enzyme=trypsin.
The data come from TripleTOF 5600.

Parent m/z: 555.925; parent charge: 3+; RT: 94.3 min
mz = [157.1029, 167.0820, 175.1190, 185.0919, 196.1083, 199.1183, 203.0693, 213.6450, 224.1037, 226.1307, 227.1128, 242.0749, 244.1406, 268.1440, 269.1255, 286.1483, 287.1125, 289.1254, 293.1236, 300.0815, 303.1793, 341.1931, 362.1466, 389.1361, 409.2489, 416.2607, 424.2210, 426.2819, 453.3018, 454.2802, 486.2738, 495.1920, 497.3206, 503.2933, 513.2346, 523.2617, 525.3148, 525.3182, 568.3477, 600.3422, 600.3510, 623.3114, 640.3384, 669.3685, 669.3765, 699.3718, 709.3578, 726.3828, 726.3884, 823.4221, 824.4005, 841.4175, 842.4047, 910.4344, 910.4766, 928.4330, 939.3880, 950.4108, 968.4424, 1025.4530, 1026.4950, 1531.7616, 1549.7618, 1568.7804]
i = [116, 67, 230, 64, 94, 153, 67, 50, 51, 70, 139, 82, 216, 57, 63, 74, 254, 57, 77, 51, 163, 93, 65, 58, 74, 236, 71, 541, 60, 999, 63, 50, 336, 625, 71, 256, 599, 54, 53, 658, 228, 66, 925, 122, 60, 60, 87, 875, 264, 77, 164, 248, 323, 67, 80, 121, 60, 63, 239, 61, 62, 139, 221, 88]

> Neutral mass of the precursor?
Computed: 1664.753 Da. Method: (m/z − 1.00728) × 3.

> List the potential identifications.
#1 RSPLADSDGS[+79.9663]PSLQR: 0.99

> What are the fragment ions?
| m/z | ion |
|---|---|
| 167.0820 | int. SP-H2O |
| 175.1190 | y(1)+ |
| 185.0919 | int. SP |
| 226.1307 | b(2)-H2O+ |
| 227.1128 | b(2)-NH3+ |
| 244.1406 | b(2)+ |
| 286.1483 | y(2)-NH3+ |
| 303.1793 | y(2)+ |
| 341.1931 | b(3)+ |
| 416.2607 | y(3)+ |
| 426.2819 | a(4)+ |
| 454.2802 | b(4)+ |
| 486.2738 | y(4)-NH3+ |
| 497.3206 | a(5)+ |
| 503.2933 | y(4)+ |
| 523.2617 | parent-H3PO4+++ |
| 525.3148 | b(5)+ |
| 600.3422 | y(5)+ |
| 623.3114 | b(6)-NH3+ |
| 640.3384 | b(6)+ |
| 669.3685 | y(6)-H3PO4+ |
| 709.3578 | b(7)-H2O+ |
| 726.3884 | y(7)-H3PO4+ |
| 824.4005 | b(8)-H2O+ |
| 841.4175 | y(8)-H3PO4+ |
| 842.4047 | b(8)+ |
| 928.4330 | y(9)-H3PO4+ |
| 939.3880 | y(8)+ |
| 968.4424 | b(10)-H3PO4+ |

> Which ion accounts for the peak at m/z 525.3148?
Identity of m/z 525.3148: b(5)+ - the first 5 residues (RSPLA), charge 1+.

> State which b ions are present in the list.
b2, b3, b4, b5, b6 and b8.

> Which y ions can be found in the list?
y1, y2, y3, y4, y5 and y8.

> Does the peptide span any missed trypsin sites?
The number of missed sites is 1: after R1.